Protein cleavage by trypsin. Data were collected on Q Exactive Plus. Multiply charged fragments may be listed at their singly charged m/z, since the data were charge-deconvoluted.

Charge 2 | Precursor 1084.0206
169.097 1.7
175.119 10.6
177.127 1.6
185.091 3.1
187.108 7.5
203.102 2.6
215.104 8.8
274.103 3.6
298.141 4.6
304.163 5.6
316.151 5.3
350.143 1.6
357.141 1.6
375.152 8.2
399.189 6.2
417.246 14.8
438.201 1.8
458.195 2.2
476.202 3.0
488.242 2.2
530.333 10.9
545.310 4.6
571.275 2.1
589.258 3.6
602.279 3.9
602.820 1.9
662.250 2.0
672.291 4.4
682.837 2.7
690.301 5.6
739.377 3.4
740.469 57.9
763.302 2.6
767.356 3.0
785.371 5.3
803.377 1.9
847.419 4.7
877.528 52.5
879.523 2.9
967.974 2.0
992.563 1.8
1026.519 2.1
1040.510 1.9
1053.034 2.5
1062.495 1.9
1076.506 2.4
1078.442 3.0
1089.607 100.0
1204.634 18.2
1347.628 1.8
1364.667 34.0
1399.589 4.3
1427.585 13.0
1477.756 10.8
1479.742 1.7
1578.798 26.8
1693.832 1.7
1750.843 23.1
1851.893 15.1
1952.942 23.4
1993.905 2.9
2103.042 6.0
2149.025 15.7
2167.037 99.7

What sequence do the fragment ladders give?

Precursor neutral mass is 2166.027 Da (m/z 1084.0206, charge state 2+).

Start at 19.018 (water plus a proton) and follow the y series from the C-terminus:
y1 175.119: +156.101 = R
y2 304.163: +129.044 = E
y3 417.246: +113.083 = L/I
y4 530.333: +113.087 = L/I
y6 740.469: +210.136 = tentatively L/I + P, order unknown
y7 877.528: +137.059 = H
y8 992.563: +115.035 = D
y9 1089.607: +97.044 = P
y10 1204.634: +115.027 = D
y11 1364.667: +160.033 = C(+57.02)
y12 1477.756: +113.089 = L/I
y13 1578.798: +101.042 = T
y14 1693.832: +115.034 = D
y15 1750.843: +57.011 = G
y16 1851.893: +101.050 = T
y17 1952.942: +101.049 = T
What remains between the final y ion and the whole peptide (MH+)? 214.09 = tentatively D + V, order unknown

Reading from the N-terminal end, the b series starts at a proton (1.007):
b2 215.104: +214.097 = tentatively D + V, order unknown
b3 316.151: +101.047 = T
b? 589.258: +273.107 = tentatively C(+57.02) + L/I, or S + W, order unknown
b? 690.301: +101.043 = T
b? 803.377: +113.076 = L/I
b? 1078.442: +275.065 = tentatively C(+57.02) + D, order unknown
b? 1427.585: +349.143 = tentatively W + Y, order unknown

Result: <gap 214.097>TTGDTLC(+57.02)DPDH<gap 210.136>LLER, incomplete where a mass is shown. L stands for leucine or isoleucine, which have the same mass.

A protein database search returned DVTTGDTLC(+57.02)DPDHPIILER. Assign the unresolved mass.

214.097 Da is DV, whose residues add up to 214.095.
210.136 Da is PI, whose residues add up to 210.137.
Calculated mass 2166.026 Da; observed 2166.027 Da.

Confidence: firm, 99%
Assigned peaks:
y9	1089.607
prec	2167.037
y6	740.469
y7	877.528
y11	1364.667
y13	1578.798
y17	1952.942
y15	1750.843
y10	1204.634
y16	1851.893
y3	417.246
b13	1427.585
y4	530.333
y12	1477.756
y1	175.119
b2	215.104
int(TTGD)	375.152
a2	187.108
b4-H2O	399.189
b7	690.301
y2	304.163
b8-H2O	785.371
b3	316.151
y14 2+	847.419
b3-H2O	298.141
y9 2+	545.310
b7-H2O	672.291
a13	1399.589
int(TGD)	274.103
b6	589.258
y12 2+	739.377
int(TT-H2O)	185.091
b10	1078.442
y11 2+	682.837
int(TT)	203.102
y18 2+	1026.519
y17-H2O 2+	967.974
y10 2+	602.820
b8	803.377
y8	992.563
y11-NH3	1347.628
y14	1693.832